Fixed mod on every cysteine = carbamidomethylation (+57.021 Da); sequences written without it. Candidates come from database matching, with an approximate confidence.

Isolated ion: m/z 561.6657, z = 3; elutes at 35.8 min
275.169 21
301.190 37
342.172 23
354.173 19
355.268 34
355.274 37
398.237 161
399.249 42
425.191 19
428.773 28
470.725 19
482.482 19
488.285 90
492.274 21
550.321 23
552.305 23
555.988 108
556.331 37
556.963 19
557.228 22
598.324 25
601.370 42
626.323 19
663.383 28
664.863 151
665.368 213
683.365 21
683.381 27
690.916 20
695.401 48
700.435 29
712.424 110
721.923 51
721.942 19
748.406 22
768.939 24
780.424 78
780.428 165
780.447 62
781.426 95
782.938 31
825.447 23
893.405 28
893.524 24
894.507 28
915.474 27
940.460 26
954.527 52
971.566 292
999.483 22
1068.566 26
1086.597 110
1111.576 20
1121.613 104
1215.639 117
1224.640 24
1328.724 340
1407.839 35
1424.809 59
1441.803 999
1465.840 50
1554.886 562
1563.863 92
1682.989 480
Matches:
1. KLIIEDDRVLGGVGAK, high
Formula: C74H131N21O23
Calculated mass: 1681.9727 Da
Share of listed intensity explained: 71%
Backbone bonds with an ion: 13 of 15
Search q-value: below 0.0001
Neutral mass: 1681.975 Da
Fragment assignments: y3 at 275.169 | y7++ at 301.190 | b3 at 355.268 | y9++ at 428.773 | y6 at 488.285 | b8++ at 492.274 | p-NH3+++ at 555.988 | y7 at 601.370 | y13++ at 664.863 | y13++ iso1 at 665.368 | b6-NH3 at 695.401 | y8 at 700.435 | b6 at 712.424 | b15++ at 768.939 | y10-NH3 at 954.527 | y10 at 971.566 | y11-H2O at 1068.566 | y11 at 1086.597 | y12 at 1215.639 | y13 at 1328.724 | y14 at 1441.803 | b14 at 1465.840 | y15 at 1554.886 | p at 1682.989

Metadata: Organism: Chryseobacterium nematophagum. The sample: material: culture supernatant (secreted proteins); time: overnight culture; extract: TCA precipitation. The proteins underwent trypsin digestion. The spectra were recorded on timsTOF HT.